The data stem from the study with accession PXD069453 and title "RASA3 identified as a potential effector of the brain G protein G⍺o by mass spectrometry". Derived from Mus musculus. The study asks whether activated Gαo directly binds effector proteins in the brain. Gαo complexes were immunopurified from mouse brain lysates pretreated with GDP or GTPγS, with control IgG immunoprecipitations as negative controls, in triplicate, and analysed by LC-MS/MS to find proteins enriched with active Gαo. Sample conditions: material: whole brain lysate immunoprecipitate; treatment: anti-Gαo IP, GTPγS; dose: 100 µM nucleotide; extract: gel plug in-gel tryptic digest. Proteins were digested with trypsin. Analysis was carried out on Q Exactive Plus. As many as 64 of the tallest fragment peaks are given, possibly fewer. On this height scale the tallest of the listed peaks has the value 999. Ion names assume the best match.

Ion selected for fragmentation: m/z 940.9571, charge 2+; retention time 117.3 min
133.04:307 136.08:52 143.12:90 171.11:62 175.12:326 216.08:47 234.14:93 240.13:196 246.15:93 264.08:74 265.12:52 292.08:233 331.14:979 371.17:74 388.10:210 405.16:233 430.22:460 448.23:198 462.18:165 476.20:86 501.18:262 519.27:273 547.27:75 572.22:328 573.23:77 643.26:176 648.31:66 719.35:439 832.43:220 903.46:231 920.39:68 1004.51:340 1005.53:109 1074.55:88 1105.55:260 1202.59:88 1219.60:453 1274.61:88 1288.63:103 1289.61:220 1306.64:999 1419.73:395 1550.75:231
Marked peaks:
  175.12 y1 +R
  246.15 y2 +A
  448.23 y3 +W[+15.9949]
  519.27 y4 +A
  648.31 y5 +E
  719.35 y6 +A
  832.43 y7 +I
  903.46 y8 +A
  1004.51 y9 +T
  1105.55 y10 +T
  1219.60 y11 +N
  1306.64 y12 +S
  1419.73 y13 +L
  1550.75 y14 +M
  171.11 b2 +AV
  331.14 b3 +C[+57.0215]
  462.18 b4 +M
  430.22 y3-H2O
  1202.59 y11-NH3
  1288.63 y12-H2O
  1289.61 y12-NH3
  143.12 a2
  264.08 int C[+57.0215]M-CO
  292.08 int C[+57.0215]M
  405.16 int C[+57.0215]ML
  133.04 immonium C(cam)
ID: AVC[+57.0215]MLSNTTAIAEAW[+15.9949]AR, probability 90%
Formula: C79H129N23O26S2
Calculated monoisotopic mass: 1879.8921 Da
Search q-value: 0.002
Measured neutral mass: 1879.900 Da